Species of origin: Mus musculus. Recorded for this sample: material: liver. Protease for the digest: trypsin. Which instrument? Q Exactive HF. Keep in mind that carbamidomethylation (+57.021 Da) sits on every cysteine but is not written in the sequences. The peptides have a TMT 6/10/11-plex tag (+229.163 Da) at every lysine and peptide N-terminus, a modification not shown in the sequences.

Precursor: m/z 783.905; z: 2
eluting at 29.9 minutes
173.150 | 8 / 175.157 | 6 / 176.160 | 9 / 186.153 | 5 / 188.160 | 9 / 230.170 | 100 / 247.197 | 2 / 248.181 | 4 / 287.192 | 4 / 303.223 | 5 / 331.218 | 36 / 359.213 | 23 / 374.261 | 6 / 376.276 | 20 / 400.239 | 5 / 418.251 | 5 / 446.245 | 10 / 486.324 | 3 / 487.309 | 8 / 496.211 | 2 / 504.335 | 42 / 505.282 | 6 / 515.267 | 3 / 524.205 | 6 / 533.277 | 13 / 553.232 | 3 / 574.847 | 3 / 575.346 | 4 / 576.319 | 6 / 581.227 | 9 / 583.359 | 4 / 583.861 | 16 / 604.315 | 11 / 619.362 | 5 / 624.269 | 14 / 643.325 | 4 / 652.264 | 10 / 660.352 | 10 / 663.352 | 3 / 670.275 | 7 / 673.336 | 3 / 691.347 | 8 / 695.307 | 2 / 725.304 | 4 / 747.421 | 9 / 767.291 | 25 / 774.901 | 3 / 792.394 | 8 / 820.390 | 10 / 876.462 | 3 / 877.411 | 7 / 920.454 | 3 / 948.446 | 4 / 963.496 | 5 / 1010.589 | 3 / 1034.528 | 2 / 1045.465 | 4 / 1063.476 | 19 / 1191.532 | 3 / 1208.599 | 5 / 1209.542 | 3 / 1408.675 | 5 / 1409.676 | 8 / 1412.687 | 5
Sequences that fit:
#1 ESSASEGADQK - 99%
Elemental formula: C58[13C]8H109N15[15N]2O26 | Explained intensity: 65% | Bond coverage: 10 of 10 | Neutral mass: 1565.795 Da | Order taken from the database: none
Annotated peaks: 230.170 (whole tag); 331.218 (a1); 359.213 (b1); 376.276 (y1); 418.251 (a2); 446.245 (b2); 486.324 (y2-H2O); 487.309 (y2-NH3); 504.335 (y2); 505.282 (a3); 515.267 (b3-H2O); 533.277 (b3); 576.319 (a4); 604.315 (b4); 619.362 (y3); 663.352 (a5); 673.336 (b5-H2O); 691.347 (b5); 747.421 (y5); 774.901 (prec-H2O++); 792.394 (a6); 820.390 (b6); 876.462 (y6); 877.411 (b7); 920.454 (a8); 948.446 (b8); 963.496 (y7); 1034.528 (y8); 1045.465 (b9-H2O); 1063.476 (b9); 1191.532 (b10); 1208.599 (y10)